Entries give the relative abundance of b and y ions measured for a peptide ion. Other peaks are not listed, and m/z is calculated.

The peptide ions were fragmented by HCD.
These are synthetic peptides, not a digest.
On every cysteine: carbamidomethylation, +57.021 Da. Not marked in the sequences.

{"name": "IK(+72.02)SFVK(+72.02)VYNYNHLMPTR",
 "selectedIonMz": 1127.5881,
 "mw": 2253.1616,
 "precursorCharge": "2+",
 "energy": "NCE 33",
 "mz": [175.119, 314.207, 373.219, 401.239, 504.260, 617.344, 1031.509, 1145.552, 1308.615, 1407.684, 1607.800, 1706.868, 1853.937, 1940.969],
 "y": [30, 39, 50, 17, 36, 22, 13, 30, 100, 68, 73, 16, 16, 39],
 "label": ["y1", "b2", "y3", "b3", "y4", "y5", "y8", "y9", "y10", "y11", "y12", "y13", "y14", "y15"]}

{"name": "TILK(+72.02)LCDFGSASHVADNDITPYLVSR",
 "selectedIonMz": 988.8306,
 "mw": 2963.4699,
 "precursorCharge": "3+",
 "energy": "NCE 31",
 "mz": [175.119, 215.139, 262.151, 319.187, 361.219, 528.339, 641.423, 734.420, 751.869, 835.467, 948.551, 951.471, 1082.519, 1177.621, 1363.685, 1462.754],
 "y": [29, 100, 3, 6, 13, 17, 8, 46, 7, 5, 11, 8, 13, 9, 10, 9],
 "label": ["y1", "b2", "y2", "y5++", "y3", "b4", "b5", "y6", "b13++", "y7", "y8", "y18++", "y20++", "y10", "y12", "y13"]}

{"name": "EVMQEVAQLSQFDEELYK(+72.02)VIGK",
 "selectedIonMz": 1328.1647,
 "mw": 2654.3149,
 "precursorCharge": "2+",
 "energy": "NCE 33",
 "mz": [147.113, 204.134, 229.118, 317.218, 416.287, 488.217, 617.260, 779.466, 1150.635],
 "y": [68, 98, 100, 95, 63, 81, 75, 68, 60],
 "label": ["y1", "y2", "b2", "y3", "y4", "b4", "b5", "y6", "y9"]}

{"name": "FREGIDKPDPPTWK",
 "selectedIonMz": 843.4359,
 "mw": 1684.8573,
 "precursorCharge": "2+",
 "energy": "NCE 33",
 "mz": [147.113, 304.177, 333.192, 433.219, 434.240, 531.293, 578.293, 628.345, 677.344, 718.352, 770.383, 840.425, 846.447, 968.520, 1058.526, 1155.579],
 "y": [4, 2, 7, 2, 3, 10, 2, 98, 2, 35, 5, 3, 5, 4, 100, 2],
 "label": ["y1", "b2", "y2", "b3", "y3", "y4", "b10++", "y5", "b12++", "b6", "b13++", "y7", "b7", "y8", "b9", "b10"]}

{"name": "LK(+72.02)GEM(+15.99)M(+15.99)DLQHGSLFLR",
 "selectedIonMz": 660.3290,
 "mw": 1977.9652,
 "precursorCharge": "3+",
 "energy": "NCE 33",
 "mz": [175.119, 288.203, 314.207, 324.157, 371.229, 415.238, 435.271, 455.188, 479.267, 500.271, 535.809, 548.355, 593.322, 635.388, 647.307, 666.840, 692.409, 740.358, 804.879, 829.468, 833.390, 909.369, 933.448, 957.526, 1022.453, 1070.611, 1185.637, 1332.673],
 "y": [27, 9, 40, 1, 9, 27, 16, 4, 2, 2, 10, 11, 8, 17, 3, 8, 91, 17, 4, 100, 57, 7, 11, 44, 2, 20, 20, 3],
 "label": ["y1", "y2", "b2", "b5++", "b3", "y7++", "y3", "b7++", "y8++", "b4", "y9++", "y4", "y10++", "y5", "b5", "y11++", "y6", "y12++", "y13++", "y7", "y14++", "b7", "y15++", "y8", "b8", "y9", "y10", "y11"]}

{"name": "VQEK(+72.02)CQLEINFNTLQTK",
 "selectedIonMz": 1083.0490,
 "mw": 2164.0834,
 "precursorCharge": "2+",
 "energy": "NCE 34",
 "mz": [147.113, 228.134, 248.160, 357.177, 376.219, 489.303, 557.293, 590.351, 704.394, 851.462, 965.505, 1078.589, 1207.632, 1320.716, 1448.774],
 "y": [37, 91, 49, 59, 52, 29, 26, 32, 30, 30, 100, 73, 63, 50, 29],
 "label": ["y1", "b2", "y2", "b3", "y3", "y4", "b4", "y5", "y6", "y7", "y8", "y9", "y10", "y11", "y12"]}

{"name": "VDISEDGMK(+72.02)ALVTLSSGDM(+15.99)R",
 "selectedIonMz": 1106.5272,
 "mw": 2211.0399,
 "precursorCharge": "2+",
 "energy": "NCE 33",
 "mz": [175.119, 215.103, 322.154, 415.219, 494.203, 581.235, 668.267, 781.351, 882.399, 981.467, 1094.551, 1165.588, 1231.588, 1365.704, 1668.793],
 "y": [100, 18, 34, 17, 10, 14, 31, 13, 56, 35, 24, 27, 26, 16, 13],
 "label": ["y1", "b2", "y2", "b4", "y4", "y5", "y6", "y7", "y8", "y9", "y10", "y11", "b11", "y12", "y15"]}

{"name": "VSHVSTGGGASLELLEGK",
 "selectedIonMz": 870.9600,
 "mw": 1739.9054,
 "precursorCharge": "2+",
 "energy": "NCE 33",
 "mz": [147.113, 187.108, 204.134, 324.167, 333.177, 423.235, 446.261, 470.728, 510.267, 527.270, 559.345, 591.791, 611.315, 648.333, 668.336, 688.388, 725.358, 769.396, 777.910, 782.379, 801.472, 821.426, 853.416, 888.504, 940.448, 959.541, 1016.562, 1053.532, 1073.584, 1130.605, 1182.575, 1231.653, 1295.659, 1318.685, 1408.743, 1417.753, 1537.786],
 "y": [5, 2, 25, 100, 14, 24, 18, 2, 8, 1, 18, 4, 2, 2, 3, 9, 2, 2, 8, 2, 4, 2, 5, 6, 5, 3, 4, 3, 7, 14, 12, 11, 6, 50, 3, 14, 3],
 "label": ["y1", "b2", "y2", "b3", "y3", "b4", "y4", "b11++", "b5", "b12++", "y5", "b13++", "b6", "b14++", "b7", "y6", "b8", "b16++", "y16++", "b9", "y7", "y17++", "b10", "y8", "b11", "y9", "y10", "b12", "y11", "y12", "b13", "y13", "b14", "y14", "b15", "y15", "b16"]}

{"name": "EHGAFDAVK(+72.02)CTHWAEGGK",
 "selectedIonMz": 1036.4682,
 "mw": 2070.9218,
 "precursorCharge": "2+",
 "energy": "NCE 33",
 "mz": [147.113, 204.134, 261.156, 267.109, 324.130, 390.198, 395.167, 461.235, 542.236, 647.315, 657.263, 728.300, 784.374, 827.368, 885.421, 934.905, 1027.484, 1805.828],
 "y": [10, 9, 33, 100, 54, 28, 31, 43, 15, 46, 17, 19, 30, 27, 26, 9, 41, 6],
 "label": ["y1", "y2", "y3", "b2", "b3", "y4", "b4", "y5", "b5", "y6", "b6", "b7", "y7", "b8", "y8", "b16++", "b9", "y16"]}

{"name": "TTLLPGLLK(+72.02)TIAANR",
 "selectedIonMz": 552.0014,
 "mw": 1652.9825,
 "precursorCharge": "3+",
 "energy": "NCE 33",
 "mz": [175.119, 203.103, 272.664, 289.162, 316.187, 360.199, 423.246, 429.271, 431.236, 479.788, 544.320, 583.345, 613.367, 645.368, 669.909, 683.421, 696.429, 809.513, 845.484, 958.568, 1009.629, 1071.652, 1110.677, 1128.674, 1225.726],
 "y": [11, 16, 1, 7, 24, 22, 5, 9, 70, 2, 43, 6, 27, 100, 1, 2, 10, 4, 44, 16, 1, 3, 2, 8, 5],
 "label": ["y1", "b2", "y5++", "y2", "b3", "y3", "y7++", "b4", "y4", "y8++", "y5", "b6", "y11++", "y6", "y12++", "b13++", "b7", "b8", "y7", "y8", "b9", "y9", "b10", "y10", "y11"]}